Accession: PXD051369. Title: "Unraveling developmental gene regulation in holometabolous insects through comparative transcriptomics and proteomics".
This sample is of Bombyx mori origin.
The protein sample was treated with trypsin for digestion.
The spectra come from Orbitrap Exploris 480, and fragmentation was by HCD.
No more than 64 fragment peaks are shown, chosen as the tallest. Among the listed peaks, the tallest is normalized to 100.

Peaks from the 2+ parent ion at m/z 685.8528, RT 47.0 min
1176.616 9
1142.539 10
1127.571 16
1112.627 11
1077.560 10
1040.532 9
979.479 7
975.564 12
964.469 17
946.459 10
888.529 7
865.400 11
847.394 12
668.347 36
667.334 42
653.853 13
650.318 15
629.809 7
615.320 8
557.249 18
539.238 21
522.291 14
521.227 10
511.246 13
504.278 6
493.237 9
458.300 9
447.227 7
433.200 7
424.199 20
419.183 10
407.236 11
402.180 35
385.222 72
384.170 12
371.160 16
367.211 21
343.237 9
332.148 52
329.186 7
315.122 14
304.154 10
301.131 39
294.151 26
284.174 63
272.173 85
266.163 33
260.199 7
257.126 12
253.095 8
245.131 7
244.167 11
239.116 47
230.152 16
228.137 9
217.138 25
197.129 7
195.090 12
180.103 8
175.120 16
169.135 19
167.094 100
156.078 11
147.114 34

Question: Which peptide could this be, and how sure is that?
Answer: H(cam)HSPVYSVIM(ox)K
Confidence: 85%

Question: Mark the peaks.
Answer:
147.114 → y1
167.094 → a1
230.152 → y2-CH4SO
294.151 → y2
304.154 → a2
332.148 → b2
343.237 → y3-CH4SO
407.236 → y3
419.183 → b3
424.199 → b7-H2O++
433.200 → b7++
447.227 → internal SPVY
653.853 → p-CH4SO++
847.394 → b7-H2O
865.400 → b7
888.529 → y8-CH4SO
946.459 → b8-H2O
964.469 → b8
975.564 → y9-CH4SO
1077.560 → b9
1176.616 → y10